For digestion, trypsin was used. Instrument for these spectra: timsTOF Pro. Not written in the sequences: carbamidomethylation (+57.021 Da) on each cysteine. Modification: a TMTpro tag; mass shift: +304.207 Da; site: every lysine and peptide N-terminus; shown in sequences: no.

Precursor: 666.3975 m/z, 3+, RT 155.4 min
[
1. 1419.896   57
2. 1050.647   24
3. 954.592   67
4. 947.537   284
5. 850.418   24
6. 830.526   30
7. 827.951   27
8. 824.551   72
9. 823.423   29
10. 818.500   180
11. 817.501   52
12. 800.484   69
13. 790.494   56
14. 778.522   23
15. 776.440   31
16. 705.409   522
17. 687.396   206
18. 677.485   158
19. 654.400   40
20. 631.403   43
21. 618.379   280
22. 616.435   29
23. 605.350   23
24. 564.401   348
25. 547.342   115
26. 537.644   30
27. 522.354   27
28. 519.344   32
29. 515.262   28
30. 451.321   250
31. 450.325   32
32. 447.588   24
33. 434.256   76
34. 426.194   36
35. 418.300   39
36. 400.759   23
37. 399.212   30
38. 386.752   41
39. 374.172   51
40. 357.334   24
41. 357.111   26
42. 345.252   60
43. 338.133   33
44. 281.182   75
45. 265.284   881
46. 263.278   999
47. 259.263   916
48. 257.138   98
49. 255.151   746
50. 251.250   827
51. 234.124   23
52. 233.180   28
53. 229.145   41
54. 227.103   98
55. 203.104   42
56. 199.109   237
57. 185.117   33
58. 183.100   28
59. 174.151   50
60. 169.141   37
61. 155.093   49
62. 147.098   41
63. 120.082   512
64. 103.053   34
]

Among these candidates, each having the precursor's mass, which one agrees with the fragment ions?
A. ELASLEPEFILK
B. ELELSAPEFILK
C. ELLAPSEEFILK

A, i.e. ELASLEPEFILK. The b and y ions that match come to 11 for A, 8 for B and 6 for C.

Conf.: 0.99
Marked peaks: b4 = 705.409, imm. F = 120.082, y2 = 564.401, b6 = 947.537, b3 = 618.379, y1 = 451.321, b4-H2O = 687.396, b5 = 818.500, y3 = 677.485, b2 = 547.342, b1 = 434.256, y4 = 824.551, b5-H2O = 800.484, a5 = 790.494, int. PEF = 374.172, a2 = 519.344, y6 = 1050.647